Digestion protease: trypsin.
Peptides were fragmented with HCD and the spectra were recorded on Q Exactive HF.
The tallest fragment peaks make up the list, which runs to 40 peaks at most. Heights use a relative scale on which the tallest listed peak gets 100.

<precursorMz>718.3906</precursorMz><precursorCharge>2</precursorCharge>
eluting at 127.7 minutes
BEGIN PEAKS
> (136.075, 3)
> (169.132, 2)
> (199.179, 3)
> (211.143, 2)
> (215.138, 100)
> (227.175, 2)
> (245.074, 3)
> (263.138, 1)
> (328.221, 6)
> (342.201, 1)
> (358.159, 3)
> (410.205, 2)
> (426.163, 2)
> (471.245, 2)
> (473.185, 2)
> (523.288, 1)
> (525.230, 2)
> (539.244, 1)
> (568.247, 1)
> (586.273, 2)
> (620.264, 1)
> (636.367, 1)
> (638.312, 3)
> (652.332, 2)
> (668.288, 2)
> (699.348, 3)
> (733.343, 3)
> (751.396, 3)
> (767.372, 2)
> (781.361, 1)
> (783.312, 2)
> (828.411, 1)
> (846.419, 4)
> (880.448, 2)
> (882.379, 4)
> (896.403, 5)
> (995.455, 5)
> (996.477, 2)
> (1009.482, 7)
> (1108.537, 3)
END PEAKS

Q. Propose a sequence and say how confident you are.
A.
  LLDELDFYVLPV, probability 99%

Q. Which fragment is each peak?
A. Y immonium = 136.08, a2 = 199.18, int. LP = 211.14, y2 = 215.14, b2 = 227.18, int. DE = 245.07, int. YV = 263.14, y3 = 328.22, b3 = 342.20, int. LDE = 358.16, int. FYV = 410.21, int. DFY = 426.16, b4 = 471.25, int. DELD = 473.19, int. FYVL = 523.29, int. DFYV = 525.23, int. LDFY = 539.24, b6 = 699.35, b7-H2O = 828.41, b7 = 846.42, b8 = 1009.48, b9 = 1108.54

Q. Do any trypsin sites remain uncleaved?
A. Missed sites: 0.

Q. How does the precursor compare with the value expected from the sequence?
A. Taking 718.3896 as the calculated m/z, the error equals +1.4 ppm.

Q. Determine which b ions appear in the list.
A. b2, b3, b4, b6, b7, b8 and b9.